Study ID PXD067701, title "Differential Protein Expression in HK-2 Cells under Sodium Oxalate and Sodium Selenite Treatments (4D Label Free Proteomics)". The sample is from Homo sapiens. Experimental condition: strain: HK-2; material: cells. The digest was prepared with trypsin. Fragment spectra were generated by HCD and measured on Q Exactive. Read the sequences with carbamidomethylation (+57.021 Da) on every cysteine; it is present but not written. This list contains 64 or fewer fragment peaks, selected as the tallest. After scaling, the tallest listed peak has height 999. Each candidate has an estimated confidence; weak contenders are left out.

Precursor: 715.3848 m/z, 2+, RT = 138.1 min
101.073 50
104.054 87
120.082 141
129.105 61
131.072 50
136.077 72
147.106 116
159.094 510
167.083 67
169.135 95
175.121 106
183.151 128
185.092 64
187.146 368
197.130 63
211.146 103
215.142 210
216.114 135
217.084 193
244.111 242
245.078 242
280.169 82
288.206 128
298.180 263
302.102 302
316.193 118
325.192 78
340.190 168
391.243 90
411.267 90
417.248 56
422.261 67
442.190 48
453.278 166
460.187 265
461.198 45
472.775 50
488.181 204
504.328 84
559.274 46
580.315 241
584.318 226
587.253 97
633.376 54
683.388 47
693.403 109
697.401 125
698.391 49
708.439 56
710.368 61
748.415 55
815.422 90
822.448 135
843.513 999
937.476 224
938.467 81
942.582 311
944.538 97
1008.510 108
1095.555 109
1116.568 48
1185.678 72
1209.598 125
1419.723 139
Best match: DEGWVPLEIMIK (high, 99%)
Modifications: none
Molecular formula: C66H104N14O19S
Calculated monoisotopic mass: 1428.7323 Da
Species: Homo sapiens
Observed mass: 1428.755 Da
Specificity: one end was not made by the enzyme
Matched peaks: imm(M) (104.05), y1-H2O+ (129.11), imm(W) (159.09), a2+ (217.08), b2+ (245.08), b3+ (302.10), int(PLE) (340.19), y3+ (391.24), y7++ (422.26), int(PLEI) (453.28), a4+ (460.19), b4+ (488.18), y4+ (504.33), int(PLEIM) (584.32), b5+ (587.25), y5+ (633.38), int(PLEIMI) (697.40), y7+ (843.51), y8+ (942.58), y10+ (1185.68)